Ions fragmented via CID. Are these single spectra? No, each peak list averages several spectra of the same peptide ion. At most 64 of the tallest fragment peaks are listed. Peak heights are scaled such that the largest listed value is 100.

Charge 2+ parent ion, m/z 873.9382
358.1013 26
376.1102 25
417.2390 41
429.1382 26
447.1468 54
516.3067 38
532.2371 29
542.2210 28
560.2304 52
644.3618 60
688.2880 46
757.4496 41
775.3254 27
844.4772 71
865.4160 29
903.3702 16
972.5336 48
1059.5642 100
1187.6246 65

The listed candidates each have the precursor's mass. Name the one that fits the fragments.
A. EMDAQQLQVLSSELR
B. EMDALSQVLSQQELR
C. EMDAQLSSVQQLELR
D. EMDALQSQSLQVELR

D: EMDALQSQSLQVELR.

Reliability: confident
Annotated peaks: b3-H2O = 358.1013; b3 = 376.1102; y3 = 417.2390; b4-H2O = 429.1382; b4 = 447.1468; y4 = 516.3067; a5 = 532.2371; b5-H2O = 542.2210; b5 = 560.2304; y5 = 644.3618; b6 = 688.2880; y6 = 757.4496; b7 = 775.3254; y7 = 844.4772; p-NH3 2+ = 865.4160; b8 = 903.3702; y8 = 972.5336; y9 = 1059.5642; y10 = 1187.6246